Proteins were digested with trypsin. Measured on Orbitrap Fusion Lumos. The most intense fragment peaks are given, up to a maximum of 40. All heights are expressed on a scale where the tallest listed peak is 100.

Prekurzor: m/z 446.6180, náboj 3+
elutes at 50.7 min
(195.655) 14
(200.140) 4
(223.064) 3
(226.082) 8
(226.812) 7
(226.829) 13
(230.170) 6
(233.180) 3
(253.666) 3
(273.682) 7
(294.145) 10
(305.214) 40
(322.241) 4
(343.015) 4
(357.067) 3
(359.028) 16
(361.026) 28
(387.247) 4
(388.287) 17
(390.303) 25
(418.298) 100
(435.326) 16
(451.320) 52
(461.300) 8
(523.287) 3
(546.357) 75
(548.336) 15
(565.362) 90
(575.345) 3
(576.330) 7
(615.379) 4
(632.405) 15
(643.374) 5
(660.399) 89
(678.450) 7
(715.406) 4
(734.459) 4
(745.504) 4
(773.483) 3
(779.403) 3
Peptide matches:
1. (+304.21)-AGINLNK(+304.21) (more likely than not, 80%)
2. (+304.21)-AGININK(+304.21) (less likely, 10%)
Precursor neutral mass: 1336.832 Da
Fragment annotation under the best match:
(195.655) 14 ?
(200.140) 4 ?
(223.064) 3 ?
(226.082) 8 ?
(226.812) 7 ?
(226.829) 13 ?
(230.170) 6 ?
(233.180) 3 ?
(253.666) 3 ?
(273.682) 7 ?
(294.145) 10 ?
(305.214) 40 intact tag
(322.241) 4 ?
(343.015) 4 ?
(357.067) 3 ?
(359.028) 16 ?
(361.026) 28 ?
(387.247) 4 ?
(388.287) 17 ?
(390.303) 25 ?
(418.298) 100 ?
(435.326) 16 ?
(451.320) 52 y1
(461.300) 8 ?
(523.287) 3 ?
(546.357) 75 b3
(548.336) 15 y2-17
(565.362) 90 y2
(575.345) 3 ?
(576.330) 7 ?
(615.379) 4 ?
(632.405) 15 a4
(643.374) 5 b4-17
(660.399) 89 b4
(678.450) 7 y3
(715.406) 4 ?
(734.459) 4 ?
(745.504) 4 ?
(773.483) 3 b5
(779.403) 3 ?